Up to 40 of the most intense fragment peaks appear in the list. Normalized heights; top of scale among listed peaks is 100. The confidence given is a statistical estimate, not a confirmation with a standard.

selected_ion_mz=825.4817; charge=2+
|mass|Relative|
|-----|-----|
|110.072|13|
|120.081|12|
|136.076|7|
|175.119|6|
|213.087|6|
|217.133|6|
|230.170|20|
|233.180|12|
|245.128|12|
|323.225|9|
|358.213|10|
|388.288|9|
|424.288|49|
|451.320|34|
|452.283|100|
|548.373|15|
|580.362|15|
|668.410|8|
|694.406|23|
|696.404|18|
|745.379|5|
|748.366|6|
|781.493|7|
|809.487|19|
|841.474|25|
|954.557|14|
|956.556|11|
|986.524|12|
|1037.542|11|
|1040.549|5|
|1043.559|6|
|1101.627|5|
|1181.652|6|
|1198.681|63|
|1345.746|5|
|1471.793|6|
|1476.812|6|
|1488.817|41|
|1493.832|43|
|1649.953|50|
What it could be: {"(tmtpro)-FPFLFNEK(tmtpro)": "99%"}
PTMs: a TMTpro tag on the N-terminus and a TMTpro tag on K8
Monoisotopic mass: 1648.9474 Da
Share of listed intensity explained: 67%
Backbone bonds with an ion: 7 of 7
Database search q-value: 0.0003
Protein's organism: Python bivittatus
Neutral mass: 1648.949 Da
Order not fixed by the main ion series: none
Peak assignments: 120.08 (F immonium), 217.13 (internal PF-CO), 245.13 (internal PF), 358.21 (internal PFL), 424.29 (a1), 451.32 (y1), 452.28 (b1), 580.36 (y2), 668.41 (a3), 694.41 (y3), 696.40 (b3), 748.37 (internal PFLFNE), 781.49 (a4), 809.49 (b4), 841.47 (y4), 954.56 (y5), 956.56 (b5), 1101.63 (y6), 1198.68 (y7), 1649.95 (parent)

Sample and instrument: The sample under study is from Python bivittatus. Sample conditions: material: heart ventricle tissue; mixed: pooled feeding timepoints (TMT multiplex). Protease for the digest: trypsin. Recorded on Q Exactive HF-X. Multiply charged fragments may be listed at their singly charged m/z, since the data were charge-deconvoluted.